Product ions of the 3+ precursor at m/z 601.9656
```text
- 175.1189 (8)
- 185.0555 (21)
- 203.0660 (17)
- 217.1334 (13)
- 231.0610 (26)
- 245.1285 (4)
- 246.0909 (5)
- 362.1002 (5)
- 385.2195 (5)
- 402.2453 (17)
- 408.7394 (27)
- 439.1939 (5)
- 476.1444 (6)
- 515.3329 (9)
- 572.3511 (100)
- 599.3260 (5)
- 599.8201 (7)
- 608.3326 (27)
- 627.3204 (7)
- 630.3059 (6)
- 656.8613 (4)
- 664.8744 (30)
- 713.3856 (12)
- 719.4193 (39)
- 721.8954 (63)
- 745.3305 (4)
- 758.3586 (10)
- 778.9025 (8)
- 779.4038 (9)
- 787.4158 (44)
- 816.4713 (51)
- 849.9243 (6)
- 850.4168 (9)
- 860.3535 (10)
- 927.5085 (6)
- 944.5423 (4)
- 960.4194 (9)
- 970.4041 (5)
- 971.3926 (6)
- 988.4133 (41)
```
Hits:
1. DDMNIRDQPFGIQVR (0.99)
Modifications: none
Bonds covered: 12 of 14
Protein's organism: Homo sapiens
Precursor neutral mass: 1802.875 Da
Residues the ladder does not order: Q13-V14
Peak identities: y5 at 572.3511 | y12(2+) at 721.8954 | y7 at 816.4713 | y13(2+) at 787.4158 | b8 at 988.4133 | y6 at 719.4193 | y11(2+) at 664.8744 | y10(2+) at 608.3326 | y7(2+) at 408.7394 | b2 at 231.0610 | y3 at 402.2453 | a2 at 203.0660 | int. PF-CO at 217.1334 | y12-NH3(2+) at 713.3856 | b7 at 860.3535 | y4 at 515.3329 | y13-NH3(2+) isotope at 779.4038 | a8 at 960.4194 | y1 at 175.1189 | y13-NH3(2+) at 778.9025 | y10-NH3(2+) at 599.8201 | b4 at 476.1444 | b8-NH3 at 971.3926 | y8-NH3 at 927.5085 | int. MN at 246.0909 | b3 at 362.1002 | y10-H2O(2+) at 599.3260 | b8-H2O at 970.4041 | y3-NH3 at 385.2195 | b6 at 745.3305 | int. PF at 245.1285

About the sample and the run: The material is from Homo sapiens. Enzyme used for proteolysis: trypsin. Precursors were fragmented using HCD.